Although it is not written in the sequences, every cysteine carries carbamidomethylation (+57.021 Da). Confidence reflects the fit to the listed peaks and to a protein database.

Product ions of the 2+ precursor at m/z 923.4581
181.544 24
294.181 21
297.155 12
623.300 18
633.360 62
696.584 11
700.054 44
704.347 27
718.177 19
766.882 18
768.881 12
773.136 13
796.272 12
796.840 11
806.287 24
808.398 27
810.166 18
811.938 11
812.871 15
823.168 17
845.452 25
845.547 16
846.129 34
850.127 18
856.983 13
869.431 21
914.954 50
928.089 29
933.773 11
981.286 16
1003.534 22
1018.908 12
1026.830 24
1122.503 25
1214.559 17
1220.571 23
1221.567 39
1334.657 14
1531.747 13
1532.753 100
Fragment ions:
m/z 294.18: y2
m/z 633.36: y5
m/z 1220.57: y10
m/z 1531.75: y13
m/z 297.16: b3-H2O
m/z 914.95: p-NH3++
Assignment: EGKPTIVEEDDPELFK (probable, 90%)
Monoisotopic mass: 1844.9044 Da; Share of listed intensity explained: 19%; Backbone bonds with an ion: 4 of 15; From protein: DnaJ homolog subfamily C member 8 (DNAJC8, O75937); Organism: Homo sapiens; Residues the ladder does not order: E1-K3, P4-I6, V7-D11, P12-L14, F15-K16

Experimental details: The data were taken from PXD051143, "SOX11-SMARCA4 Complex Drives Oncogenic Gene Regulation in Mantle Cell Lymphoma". The sample is from Homo sapiens. Conditions of this sample: strain: JVM2; material: nuclear protein extract; genotype: BioID2-SOX11 fusion; treatment: doxycycline 0.1 ug/mL and biotin 50 uM; time: 24 h; extract: streptavidin pull-down of biotinylated proteins. The digestion used trypsin. Instrument used: Orbitrap Fusion Lumos. Fragmentation used: HCD.